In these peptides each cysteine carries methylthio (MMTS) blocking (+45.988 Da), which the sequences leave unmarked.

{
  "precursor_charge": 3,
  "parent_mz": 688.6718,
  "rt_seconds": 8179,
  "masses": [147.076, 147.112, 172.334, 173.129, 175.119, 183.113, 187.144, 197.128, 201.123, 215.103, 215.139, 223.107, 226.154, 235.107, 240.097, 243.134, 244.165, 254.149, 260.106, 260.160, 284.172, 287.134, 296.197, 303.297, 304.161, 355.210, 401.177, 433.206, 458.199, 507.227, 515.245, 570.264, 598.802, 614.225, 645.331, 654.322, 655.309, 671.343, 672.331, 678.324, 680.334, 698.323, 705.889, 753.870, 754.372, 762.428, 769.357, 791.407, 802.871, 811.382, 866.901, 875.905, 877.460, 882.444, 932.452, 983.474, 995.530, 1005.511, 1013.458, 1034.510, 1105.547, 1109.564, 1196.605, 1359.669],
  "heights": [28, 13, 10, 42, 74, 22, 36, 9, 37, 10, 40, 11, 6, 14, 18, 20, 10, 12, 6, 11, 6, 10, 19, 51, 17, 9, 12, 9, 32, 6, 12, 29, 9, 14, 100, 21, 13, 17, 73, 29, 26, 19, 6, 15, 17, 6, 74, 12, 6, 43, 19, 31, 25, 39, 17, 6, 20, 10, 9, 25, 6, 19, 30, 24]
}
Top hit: VTLEN[Deamidated]FYSNLIAQHEER
Chance of being right: 0.98
PTMs: deamidation on N5 | Formula: C91H138N24O31 | Mass error: -1.2 ppm | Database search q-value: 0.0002 | Protein: Serine/threonine-protein kinase 38 (Stk38, Q91VJ4) | Residues the ladder does not order: V1-T2
Peak annotations: 175.119 y1 +R, 304.161 y2 +E, 433.206 y3 +E, 570.264 y4 +H, 698.323 y5 +Q, 769.357 y6 +A, 882.444 y7 +I, 995.530 y8 +L, 1109.564 y9 +N, 1196.605 y10 +S, 598.802 y10²⁺, 1359.669 y11 +Y, 680.334 y11²⁺, 753.870 y12²⁺ +F, 811.382 y13²⁺ +N[Deamidated], 875.905 y14²⁺ +E, 932.452 y15²⁺ +L, 201.123 b2 +VT, 287.134 y2-NH3, 802.871 y13-NH3²⁺, 866.901 y14-H2O²⁺, 183.113 b2-H2O, 296.197 b3-H2O, 173.129 a2, 187.144 TL-CO internal, 197.128 TL-H2O internal, 215.139 TL internal, 243.134 LE internal, 754.372 y12²⁺+i

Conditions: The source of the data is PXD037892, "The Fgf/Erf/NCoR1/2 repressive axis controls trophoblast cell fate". Source species: Mus musculus. Recorded for this sample: strain: TSGFP trophoblast stem cell line; material: trophoblast stem cells; genotype: Tbl1x-3xFlag overexpression; treatment: PD0325901; dose: 3 µM; extract: anti-FLAG co-immunoprecipitation of nuclear extract, on-bead digest; method: Q Exactive HF. The protein sample was treated with trypsin for digestion. Fragmentation method: HCD.